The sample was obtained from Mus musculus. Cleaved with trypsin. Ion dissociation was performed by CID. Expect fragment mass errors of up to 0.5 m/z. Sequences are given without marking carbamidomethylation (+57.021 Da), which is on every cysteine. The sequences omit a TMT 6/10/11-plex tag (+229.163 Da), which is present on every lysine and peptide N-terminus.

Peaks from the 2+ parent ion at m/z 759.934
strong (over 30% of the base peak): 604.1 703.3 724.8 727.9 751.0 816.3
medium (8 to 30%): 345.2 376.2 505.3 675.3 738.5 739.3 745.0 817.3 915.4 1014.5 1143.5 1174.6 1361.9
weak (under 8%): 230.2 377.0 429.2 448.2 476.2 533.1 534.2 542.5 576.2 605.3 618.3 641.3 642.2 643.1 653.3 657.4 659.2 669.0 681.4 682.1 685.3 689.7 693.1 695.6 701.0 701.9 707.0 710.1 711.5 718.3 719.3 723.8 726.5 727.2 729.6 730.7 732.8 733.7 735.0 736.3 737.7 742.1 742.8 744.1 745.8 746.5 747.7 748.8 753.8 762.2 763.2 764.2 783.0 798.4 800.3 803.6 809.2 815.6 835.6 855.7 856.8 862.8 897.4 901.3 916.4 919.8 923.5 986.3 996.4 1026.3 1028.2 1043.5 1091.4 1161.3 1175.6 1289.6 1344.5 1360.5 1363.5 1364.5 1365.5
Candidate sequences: {"DMQVPTIEK": "firm, 99%"}
Modified residues: only the fixed ones
Chemical formula: C61[13C]8H117N13[15N]2O20S
Monoisotopic mass: 1517.8529 Da
Backbone bonds with an ion: 8 of 8
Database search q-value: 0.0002
Protein: Protein piccolo (Pclo, Q9QYX7)
Position in protein: 4794-4802
Taxon: Mus musculus
Residues the ladder does not order: none
Peak assignments:
345.2 b1
376.2 y1
448.2 a2
476.2 b2
505.3 y2
576.2 a3
604.1 b3
605.3 b3 M+1
618.3 y3
675.3 a4
685.3 b4-H2O
703.3 b4
719.3 y4
751.0 p-H2O++
798.4 y5-H2O
800.3 b5
816.3 y5
817.3 y5 M+1
901.3 b6
915.4 y6
916.4 y6 M+1
996.4 b7-H2O
1014.5 b7
1043.5 y7
1143.5 b8
1174.6 y8
1175.6 y8 M+1